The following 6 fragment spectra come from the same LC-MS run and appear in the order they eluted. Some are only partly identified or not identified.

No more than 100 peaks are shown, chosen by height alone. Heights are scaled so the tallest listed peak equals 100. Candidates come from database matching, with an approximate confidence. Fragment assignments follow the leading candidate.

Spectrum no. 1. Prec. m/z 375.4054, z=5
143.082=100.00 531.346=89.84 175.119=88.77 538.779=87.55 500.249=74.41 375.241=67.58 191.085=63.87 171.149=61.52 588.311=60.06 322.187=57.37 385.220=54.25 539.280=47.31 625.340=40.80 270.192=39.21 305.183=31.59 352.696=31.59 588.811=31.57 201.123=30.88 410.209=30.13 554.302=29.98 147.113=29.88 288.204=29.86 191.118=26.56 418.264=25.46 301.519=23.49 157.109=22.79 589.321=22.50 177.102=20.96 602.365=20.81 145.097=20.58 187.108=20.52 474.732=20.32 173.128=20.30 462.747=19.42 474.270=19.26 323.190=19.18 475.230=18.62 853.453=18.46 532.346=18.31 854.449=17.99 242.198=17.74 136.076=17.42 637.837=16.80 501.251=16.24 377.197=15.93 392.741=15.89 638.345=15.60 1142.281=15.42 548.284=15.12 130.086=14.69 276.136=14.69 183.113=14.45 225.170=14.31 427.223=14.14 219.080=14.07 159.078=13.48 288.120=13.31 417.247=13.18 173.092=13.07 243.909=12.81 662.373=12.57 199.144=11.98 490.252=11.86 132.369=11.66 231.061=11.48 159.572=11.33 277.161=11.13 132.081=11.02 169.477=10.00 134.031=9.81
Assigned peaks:
m/z 175.119: y1 +R
m/z 322.187: y2 +F
m/z 548.284: y4 +PE
m/z 352.696: y5++ +R
m/z 410.209: y6++ +D
m/z 474.732: y7++ +E
m/z 538.779: y8++ +K
m/z 588.311: y9++ +V
m/z 270.192: b2 +RL
m/z 385.220: b3 +N[+0.9840]
m/z 500.249: b4 +D
m/z 157.109: y1-H2O
m/z 242.198: a2
m/z 323.190: y2 isotope
m/z 475.230: y7++ isotope
m/z 501.251: b4 isotope
m/z 539.280: y8++ isotope
m/z 588.811: y9++ isotope
Proposed peptide: RLN[+0.9840]DVVVKEDRPEFR 0.90
Modifications: deamidation on N3
Calculated mass: 1871.9854 Da
Error: +2.8 ppm
Share of listed intensity explained: 37%
Protein's organism: Streptomyces peucetius
Precursor neutral mass: 1871.991 Da

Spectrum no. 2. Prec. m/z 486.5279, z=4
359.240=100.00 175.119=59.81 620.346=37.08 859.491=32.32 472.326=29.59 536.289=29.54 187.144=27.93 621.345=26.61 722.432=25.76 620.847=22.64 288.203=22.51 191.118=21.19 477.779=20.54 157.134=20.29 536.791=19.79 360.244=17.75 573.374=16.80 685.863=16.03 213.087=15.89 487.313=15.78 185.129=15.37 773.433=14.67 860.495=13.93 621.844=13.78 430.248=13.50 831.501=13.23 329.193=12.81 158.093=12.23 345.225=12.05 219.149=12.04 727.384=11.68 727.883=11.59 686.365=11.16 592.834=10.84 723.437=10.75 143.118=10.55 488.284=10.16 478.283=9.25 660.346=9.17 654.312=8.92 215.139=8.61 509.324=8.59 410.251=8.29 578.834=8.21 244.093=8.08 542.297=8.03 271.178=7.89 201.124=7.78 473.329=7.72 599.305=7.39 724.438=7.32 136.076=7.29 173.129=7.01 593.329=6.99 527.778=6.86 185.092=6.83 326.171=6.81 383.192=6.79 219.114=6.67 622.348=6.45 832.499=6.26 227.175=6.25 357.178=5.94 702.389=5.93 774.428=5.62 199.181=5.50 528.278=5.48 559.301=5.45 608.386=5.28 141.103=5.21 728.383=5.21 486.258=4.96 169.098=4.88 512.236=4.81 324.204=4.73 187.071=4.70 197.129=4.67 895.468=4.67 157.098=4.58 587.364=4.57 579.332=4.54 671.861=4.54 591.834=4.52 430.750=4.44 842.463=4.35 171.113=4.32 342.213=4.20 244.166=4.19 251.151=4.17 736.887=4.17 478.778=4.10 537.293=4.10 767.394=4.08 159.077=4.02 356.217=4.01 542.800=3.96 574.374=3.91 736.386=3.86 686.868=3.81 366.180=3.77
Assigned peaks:
m/z 175.119: y1 +R
m/z 288.203: y2 +I
m/z 359.240: y3 +A
m/z 472.326: y4 +I
m/z 573.374: y5 +T
m/z 410.251: b3 +[+57.0215]-RPV
m/z 509.324: b4 +V
m/z 608.386: b5 +V
m/z 722.432: b6 +N
m/z 859.491: b7 +H
m/z 430.248: b7++
m/z 536.289: b9++ +PD
m/z 592.834: b10++ +L
m/z 685.863: b12++ +GE
m/z 736.386: b13++ +T
m/z 158.093: y1-NH3
m/z 271.178: y2-NH3
m/z 342.213: y3-NH3
m/z 842.463: b7-NH3
m/z 527.778: b9-NH3++
m/z 727.384: b13-H2O++
m/z 831.501: a7
m/z 143.118: LG-CO internal
m/z 157.134: IA-CO internal
m/z 159.077: GE-CO internal
m/z 171.113: LG internal
m/z 185.092: PD-CO internal
m/z 185.129: IA internal
m/z 187.071: GE internal
m/z 187.144: TI-CO internal
m/z 197.129: PV internal
m/z 213.087: PD internal
m/z 215.139: TI internal
m/z 326.171: PDL internal
m/z 383.192: PDLG internal
m/z 512.236: PDLGE internal
m/z 360.244: y3 isotope
m/z 430.750: b7++ isotope
m/z 473.329: y4 isotope
m/z 528.278: b9-NH3++ isotope
m/z 536.791: b9++ isotope
m/z 537.293: b9++ 2nd isotope
m/z 574.374: y5 isotope
m/z 686.365: b12++ isotope
m/z 686.868: b12++ 2nd isotope
m/z 723.437: b6 isotope
m/z 724.438: b6 2nd isotope
m/z 727.883: b13-H2O++ isotope
m/z 728.383: b13-H2O++ 2nd isotope
m/z 736.887: b13++ isotope
m/z 832.499: a7 isotope
m/z 860.495: b7 isotope
Proposed peptide: [+57.0215]-RPVVVNHPDLGETIAIR 0.70 or something unlisted 0.30
Precursor neutral mass: 1942.082 Da

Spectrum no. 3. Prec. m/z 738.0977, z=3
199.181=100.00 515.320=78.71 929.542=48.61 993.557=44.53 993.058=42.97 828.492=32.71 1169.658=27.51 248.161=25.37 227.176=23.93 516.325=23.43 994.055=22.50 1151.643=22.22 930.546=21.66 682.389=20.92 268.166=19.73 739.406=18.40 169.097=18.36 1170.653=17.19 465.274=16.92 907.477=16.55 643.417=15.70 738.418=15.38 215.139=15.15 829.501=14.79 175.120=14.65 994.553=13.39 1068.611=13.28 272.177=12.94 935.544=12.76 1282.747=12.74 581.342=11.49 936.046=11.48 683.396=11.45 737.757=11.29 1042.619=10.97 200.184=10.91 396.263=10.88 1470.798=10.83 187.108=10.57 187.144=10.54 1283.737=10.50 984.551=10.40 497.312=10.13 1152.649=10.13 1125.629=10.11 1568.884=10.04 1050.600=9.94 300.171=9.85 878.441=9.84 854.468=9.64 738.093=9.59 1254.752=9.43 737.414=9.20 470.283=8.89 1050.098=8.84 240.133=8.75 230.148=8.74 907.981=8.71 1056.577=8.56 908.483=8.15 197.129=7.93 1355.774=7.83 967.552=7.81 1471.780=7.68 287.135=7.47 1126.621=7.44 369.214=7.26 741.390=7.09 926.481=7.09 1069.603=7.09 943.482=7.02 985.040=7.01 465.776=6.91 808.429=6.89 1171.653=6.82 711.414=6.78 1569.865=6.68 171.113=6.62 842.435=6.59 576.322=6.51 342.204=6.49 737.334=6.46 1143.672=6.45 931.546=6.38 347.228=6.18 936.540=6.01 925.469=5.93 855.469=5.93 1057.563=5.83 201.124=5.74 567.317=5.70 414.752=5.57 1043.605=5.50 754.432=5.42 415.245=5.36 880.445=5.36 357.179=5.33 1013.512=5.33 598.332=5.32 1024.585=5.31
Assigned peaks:
m/z 248.161: y2 +TK
m/z 347.228: y3 +V
m/z 515.320: y5 +PA
m/z 643.417: y6 +K
m/z 828.492: y8 +GQ
m/z 414.752: y8++
m/z 929.542: y9 +T
m/z 465.274: y9++
m/z 1042.619: y10 +I
m/z 1143.672: y11 +T
m/z 935.544: y18++
m/z 993.058: y19++ +D
m/z 227.176: b2 +LI
m/z 342.204: b3 +D
m/z 854.468: b8
m/z 967.552: b9 +L
m/z 1068.611: b10 +T
m/z 1169.658: b11 +T
m/z 1282.747: b12 +I
m/z 1568.884: b15 +TGQ
m/z 230.148: y2-H2O
m/z 201.124: y4-NH3++
m/z 497.312: y5-H2O
m/z 754.432: y7-NH3
m/z 984.551: y19-NH3++
m/z 1151.643: b11-H2O
m/z 576.322: b11-H2O++
m/z 1024.585: b20-NH3++
m/z 199.181: a2
m/z 169.097: PA internal
m/z 171.113: AV internal
m/z 187.144: LT-CO internal
m/z 197.129: LT-H2O internal
m/z 215.139: LT internal
m/z 268.166: PAV internal
m/z 287.135: TGQ internal
m/z 357.179: IDGA internal
m/z 369.214: PAVT internal
m/z 396.263: KPAV internal
m/z 200.184: a2 isotope
m/z 465.776: y9++ isotope
m/z 516.325: y5 isotope
m/z 829.501: y8 isotope
m/z 855.469: b8 isotope
m/z 930.546: y9 isotope
m/z 931.546: y9 2nd isotope
m/z 936.046: y18++ isotope
m/z 936.540: y18++ 2nd isotope
m/z 993.557: y19++ isotope
m/z 994.055: y19++ 2nd isotope
m/z 994.553: y19++ 3rd isotope
m/z 1152.649: b11-H2O isotope
m/z 1170.653: b11 isotope
m/z 1171.653: b11 2nd isotope
Proposed peptide: LIDGAIRDLTTITGQKPAVTK as its M+1 isotope 0.99
Modifications: none
Calculated mass: 2210.2634 Da
Share of listed intensity explained: 69%
Protein's organism: Streptomyces peucetius
Precursor neutral mass: 2211.271 Da (M+1 peak)

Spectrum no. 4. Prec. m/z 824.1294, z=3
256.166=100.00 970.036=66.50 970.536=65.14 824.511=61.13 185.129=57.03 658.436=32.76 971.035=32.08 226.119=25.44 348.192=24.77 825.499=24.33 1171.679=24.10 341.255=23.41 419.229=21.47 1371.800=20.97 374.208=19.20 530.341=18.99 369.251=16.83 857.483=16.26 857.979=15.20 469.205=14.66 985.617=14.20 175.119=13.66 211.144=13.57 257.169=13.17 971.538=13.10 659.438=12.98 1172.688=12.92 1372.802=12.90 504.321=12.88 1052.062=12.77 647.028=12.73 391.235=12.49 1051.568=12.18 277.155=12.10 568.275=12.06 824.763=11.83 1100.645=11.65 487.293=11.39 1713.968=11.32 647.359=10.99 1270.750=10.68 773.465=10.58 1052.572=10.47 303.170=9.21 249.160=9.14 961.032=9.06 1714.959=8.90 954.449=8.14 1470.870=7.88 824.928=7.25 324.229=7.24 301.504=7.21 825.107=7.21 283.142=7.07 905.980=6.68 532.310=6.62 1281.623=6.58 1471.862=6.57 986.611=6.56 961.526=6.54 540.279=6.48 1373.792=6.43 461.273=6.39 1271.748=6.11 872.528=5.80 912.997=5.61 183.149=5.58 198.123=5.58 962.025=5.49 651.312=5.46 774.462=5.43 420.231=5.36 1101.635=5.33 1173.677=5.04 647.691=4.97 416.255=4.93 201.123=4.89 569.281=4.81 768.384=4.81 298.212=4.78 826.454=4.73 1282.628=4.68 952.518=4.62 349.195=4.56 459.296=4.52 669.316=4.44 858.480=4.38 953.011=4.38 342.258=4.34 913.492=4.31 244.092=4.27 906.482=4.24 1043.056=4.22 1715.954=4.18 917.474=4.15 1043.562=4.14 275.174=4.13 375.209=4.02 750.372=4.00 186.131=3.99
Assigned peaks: no ion series assigned
Proposed peptide: no peptide assigned
Precursor neutral mass: 2469.366 Da

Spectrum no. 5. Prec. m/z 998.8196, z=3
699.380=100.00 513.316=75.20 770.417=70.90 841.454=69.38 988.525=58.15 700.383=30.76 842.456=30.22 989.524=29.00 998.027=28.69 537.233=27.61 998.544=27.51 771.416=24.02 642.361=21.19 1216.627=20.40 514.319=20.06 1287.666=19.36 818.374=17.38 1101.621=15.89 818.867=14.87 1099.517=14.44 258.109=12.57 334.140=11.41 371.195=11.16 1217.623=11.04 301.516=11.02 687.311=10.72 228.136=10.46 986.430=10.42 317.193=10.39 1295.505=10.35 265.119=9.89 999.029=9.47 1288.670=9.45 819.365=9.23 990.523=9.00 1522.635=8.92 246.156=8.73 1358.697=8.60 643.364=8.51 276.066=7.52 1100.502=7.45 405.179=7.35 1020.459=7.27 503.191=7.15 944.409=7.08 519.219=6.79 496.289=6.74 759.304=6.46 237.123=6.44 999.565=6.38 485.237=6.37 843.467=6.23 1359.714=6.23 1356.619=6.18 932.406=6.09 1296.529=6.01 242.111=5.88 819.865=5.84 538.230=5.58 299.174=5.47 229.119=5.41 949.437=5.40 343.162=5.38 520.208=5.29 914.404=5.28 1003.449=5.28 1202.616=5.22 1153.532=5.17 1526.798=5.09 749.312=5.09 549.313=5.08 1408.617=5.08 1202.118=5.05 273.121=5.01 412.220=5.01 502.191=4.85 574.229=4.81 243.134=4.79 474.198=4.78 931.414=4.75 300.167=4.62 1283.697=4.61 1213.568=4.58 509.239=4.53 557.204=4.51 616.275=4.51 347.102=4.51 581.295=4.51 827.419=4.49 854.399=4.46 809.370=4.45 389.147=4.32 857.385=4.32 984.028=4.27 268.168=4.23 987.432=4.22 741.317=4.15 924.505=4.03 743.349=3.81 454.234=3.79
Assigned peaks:
m/z 246.156: y2 +AR
m/z 317.193: y3 +A
m/z 513.316: y5 +PV
m/z 642.361: y6 +E
m/z 699.380: y7 +G
m/z 770.417: y8 +A
m/z 841.454: y9 +A
m/z 988.525: y10 +F
m/z 1101.621: y11 +L
m/z 1216.627: y12 +D
m/z 1287.666: y13 +A
m/z 1358.697: y14 +A
m/z 265.119: b2 +YT
m/z 537.233: b5 +SAN
m/z 749.312: b7 +PD
m/z 949.437: b9 +SL
m/z 1020.459: b10 +A
m/z 1295.505: b12 +C[+57.0215]D
m/z 1408.617: b13 +L
m/z 1522.635: b14 +N
m/z 300.167: y3-NH3
m/z 496.289: y5-NH3
m/z 412.220: y9-H2O++
m/z 334.140: b3-H2O
m/z 405.179: b4-H2O
m/z 519.219: b5-H2O
m/z 520.208: b5-NH3
m/z 616.275: b6-H2O
m/z 931.414: b9-H2O
m/z 932.406: b9-NH3
m/z 1003.449: b10-NH3
m/z 237.123: a2
m/z 509.239: a5
m/z 228.136: LN internal
m/z 229.119: DL internal
m/z 258.109: AAD internal
m/z 268.168: PVA internal
m/z 273.121: SAN internal
m/z 276.066: C[+57.0215]D internal
m/z 299.174: NLA internal
m/z 343.162: DLN internal
m/z 347.102: AC[+57.0215]D internal
m/z 371.195: LAAD internal
m/z 389.147: C[+57.0215]DL internal
m/z 503.191: C[+57.0215]DLN internal
m/z 514.319: y5 isotope
m/z 643.364: y6 isotope
m/z 700.383: y7 isotope
m/z 771.416: y8 isotope
m/z 842.456: y9 isotope
m/z 843.467: y9 2nd isotope
m/z 989.524: y10 isotope
m/z 990.523: y10 2nd isotope
m/z 1217.623: y12 isotope
m/z 1288.670: y13 isotope
Proposed peptide: YTSANPDSLAC[+57.0215]DLNLAADLFAAGEPVAAR as its M+1 isotope 0.99
Modifications: carbamidomethylation on C11
Calculated mass: 2992.4237 Da
Share of listed intensity explained: 73%
Protein's organism: Streptomyces peucetius
Precursor neutral mass: 2993.437 Da (M+1 peak)

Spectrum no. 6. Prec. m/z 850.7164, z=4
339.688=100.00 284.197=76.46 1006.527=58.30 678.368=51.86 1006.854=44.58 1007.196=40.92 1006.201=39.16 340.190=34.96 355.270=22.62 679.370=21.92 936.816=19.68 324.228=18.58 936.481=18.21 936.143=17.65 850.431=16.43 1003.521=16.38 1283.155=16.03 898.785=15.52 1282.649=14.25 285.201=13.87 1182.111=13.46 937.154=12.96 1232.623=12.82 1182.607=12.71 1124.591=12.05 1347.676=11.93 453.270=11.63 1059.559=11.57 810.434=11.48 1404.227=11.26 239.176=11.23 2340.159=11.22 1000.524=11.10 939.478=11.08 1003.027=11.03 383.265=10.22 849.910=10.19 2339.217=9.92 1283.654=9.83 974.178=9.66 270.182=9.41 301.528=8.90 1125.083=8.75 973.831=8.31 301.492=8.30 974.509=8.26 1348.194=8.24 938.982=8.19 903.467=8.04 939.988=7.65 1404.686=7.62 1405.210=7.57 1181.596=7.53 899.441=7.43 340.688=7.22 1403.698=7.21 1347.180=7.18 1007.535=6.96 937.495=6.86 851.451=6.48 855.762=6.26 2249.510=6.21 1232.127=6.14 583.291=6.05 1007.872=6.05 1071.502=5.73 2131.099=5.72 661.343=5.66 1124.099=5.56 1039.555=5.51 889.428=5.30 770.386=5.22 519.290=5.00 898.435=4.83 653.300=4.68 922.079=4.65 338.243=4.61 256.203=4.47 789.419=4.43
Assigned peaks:
m/z 678.368: y5
m/z 339.688: y5++
m/z 583.291: y10++
m/z 810.434: y14++
m/z 903.467: y16++ +AD
m/z 938.982: y17++ +A
m/z 1003.027: y18++ +K
m/z 1059.559: y19++ +L
m/z 1124.099: y20++ +E
m/z 1181.596: y21++ +D
m/z 1232.127: y22++ +T
m/z 1282.649: y23++ +T
m/z 1347.180: y24++ +E
m/z 898.435: y24+++
m/z 1403.698: y25++ +L
m/z 936.143: y25+++
m/z 973.831: y26+++ +L
m/z 1006.201: y27+++ +P
m/z 284.197: b3 +IGI
m/z 383.265: b4 +V
m/z 661.343: y5-NH3
m/z 256.203: a3
m/z 355.270: a4
m/z 270.182: GIV internal
m/z 324.228: PLL internal
m/z 453.270: PLLE internal
m/z 285.201: b3 isotope
m/z 340.190: y5++ isotope
m/z 340.688: y5++ 2nd isotope
m/z 679.370: y5 isotope
m/z 936.481: y25+++ isotope
m/z 936.816: y25+++ 2nd isotope
m/z 937.154: y25+++ 3rd isotope
m/z 939.478: y17++ isotope
m/z 939.988: y17++ 2nd isotope
m/z 1003.521: y18++ isotope
m/z 1006.527: y27+++ isotope
m/z 1006.854: y27+++ 2nd isotope
m/z 1007.196: y27+++ 3rd isotope
m/z 1124.591: y20++ isotope
m/z 1125.083: y20++ 2nd isotope
m/z 1232.623: y22++ isotope
m/z 1283.155: y23++ isotope
m/z 1283.654: y23++ 2nd isotope
m/z 1347.676: y24++ isotope
Proposed peptide: IGIVPLLETTDELKAADVILEGMLADPSYRR as its M+1 isotope 0.99
Modifications: none
Calculated mass: 3397.8167 Da
Share of listed intensity explained: 76%
Precursor neutral mass: 3398.836 Da (M+1 peak)

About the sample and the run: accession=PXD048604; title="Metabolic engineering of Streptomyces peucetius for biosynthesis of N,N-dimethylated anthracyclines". Sample organism: Streptomyces peucetius subsp. caesius. The sample was digested using trypsin. Spectra from Q Exactive HF, fragmentation method HCD.